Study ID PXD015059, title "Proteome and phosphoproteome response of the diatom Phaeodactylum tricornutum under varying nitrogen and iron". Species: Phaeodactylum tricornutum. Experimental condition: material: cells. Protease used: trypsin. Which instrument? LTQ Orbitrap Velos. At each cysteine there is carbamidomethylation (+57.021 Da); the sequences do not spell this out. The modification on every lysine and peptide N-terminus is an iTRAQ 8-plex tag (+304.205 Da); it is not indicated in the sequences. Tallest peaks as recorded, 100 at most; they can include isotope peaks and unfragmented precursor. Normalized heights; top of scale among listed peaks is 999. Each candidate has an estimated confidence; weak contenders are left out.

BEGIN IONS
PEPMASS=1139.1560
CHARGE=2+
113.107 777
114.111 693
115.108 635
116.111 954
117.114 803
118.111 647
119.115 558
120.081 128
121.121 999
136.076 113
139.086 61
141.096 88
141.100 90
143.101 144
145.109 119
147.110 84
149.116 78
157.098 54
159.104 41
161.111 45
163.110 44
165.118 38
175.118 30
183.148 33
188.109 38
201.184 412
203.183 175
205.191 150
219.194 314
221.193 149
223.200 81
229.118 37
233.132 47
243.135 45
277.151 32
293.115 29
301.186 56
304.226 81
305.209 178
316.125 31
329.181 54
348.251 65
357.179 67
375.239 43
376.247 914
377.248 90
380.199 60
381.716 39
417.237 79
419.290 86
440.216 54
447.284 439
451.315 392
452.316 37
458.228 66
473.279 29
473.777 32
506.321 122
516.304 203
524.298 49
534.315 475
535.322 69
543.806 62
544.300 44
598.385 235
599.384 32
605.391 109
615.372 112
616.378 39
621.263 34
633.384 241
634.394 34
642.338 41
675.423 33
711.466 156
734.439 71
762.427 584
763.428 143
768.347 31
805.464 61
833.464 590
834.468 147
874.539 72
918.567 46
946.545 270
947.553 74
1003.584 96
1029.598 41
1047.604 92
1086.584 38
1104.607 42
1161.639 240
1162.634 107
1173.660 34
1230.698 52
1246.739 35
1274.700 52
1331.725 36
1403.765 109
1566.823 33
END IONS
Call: AASVEALTGGIEYLFK
Est. probability: 0.99
Monoisotopic mass: 2276.2878 Da
Precursor error: +4.3 ppm
Intensity explained: 77%
From protein: Dihydrolipoyl dehydrogenase (DLDH, B7FVM3)
Observed mass: 2276.297 Da
Order not shown by the fragments: none
Assignments:
451.32,y1
598.39,y2
711.47,y3
874.54,y4
1003.58,y5
1230.70,y8
376.25,b1
447.28,b2
534.32,b3
633.38,b4
762.43,b5
833.46,b6
946.55,b7
1047.60,b8
1104.61,b9
1161.64,b10
1403.77,b12
1566.82,b13
516.30,b3-H2O
615.37,b4-H2O
348.25,a1
419.29,a2
506.32,a3
605.39,a4
805.46,a6
229.12,int(VE)
243.14,int(IE)
277.15,int(YL)
329.18,int(LTGG)
136.08,imm Y
305.21,intact tag
113.11,reporter ion
114.11,reporter ion
115.11,reporter ion
116.11,reporter ion
117.11,reporter ion
118.11,reporter ion
119.12,reporter ion
121.12,reporter ion
377.25,b1 iso1
452.32,y1 iso1
535.32,b3 iso1
599.38,y2 iso1
616.38,b4-H2O iso1
763.43,b5 iso1
834.47,b6 iso1
947.55,b7 iso1
1162.63,b10 iso1